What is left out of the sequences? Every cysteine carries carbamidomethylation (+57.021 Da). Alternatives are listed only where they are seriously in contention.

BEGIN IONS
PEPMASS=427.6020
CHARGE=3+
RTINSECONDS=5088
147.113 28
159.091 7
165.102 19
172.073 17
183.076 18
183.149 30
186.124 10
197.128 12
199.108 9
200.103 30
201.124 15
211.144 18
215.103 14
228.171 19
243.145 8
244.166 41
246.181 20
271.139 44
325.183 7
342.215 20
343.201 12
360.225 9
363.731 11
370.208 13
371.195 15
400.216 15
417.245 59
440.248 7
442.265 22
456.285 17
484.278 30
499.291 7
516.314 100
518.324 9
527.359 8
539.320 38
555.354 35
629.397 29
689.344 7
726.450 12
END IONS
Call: VKVDIPIVGNVK
Probability correct: 0.99
Mods: none
Elemental formula: C59H105N15O16
Share of listed intensity explained: 63%
Bonds covered: 9 of 11
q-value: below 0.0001
From protein: Acetolactate synthase (ilvI, Q1LPX9)
Residues: 330-341
Protein's organism: Cupriavidus metallidurans
Residues whose order the peaks leave open: V1-K2, V3-D4
Peak identities: 147.113 y1 | 246.181 y2 | 360.225 y3 | 417.245 y4 | 516.314 y5 | 629.397 y6 | 726.450 y7 | 363.731 y7++ | 228.171 b2 | 442.265 b4 | 555.354 b5 | 342.215 y3-H2O | 343.201 y3-NH3 | 400.216 y4-NH3 | 499.291 y5-NH3 | 211.144 b2-NH3 | 527.359 a5 | 172.073 int. GN | 215.103 int. VD | 271.139 int. VGN | 370.208 int. VGNV | 456.285 int. KVDI

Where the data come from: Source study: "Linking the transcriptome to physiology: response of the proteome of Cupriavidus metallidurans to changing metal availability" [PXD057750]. The sample originates from Cupriavidus metallidurans CH34. Enzymatic digestion was performed using trypsin. Setup: Orbitrap Exploris 480, HCD.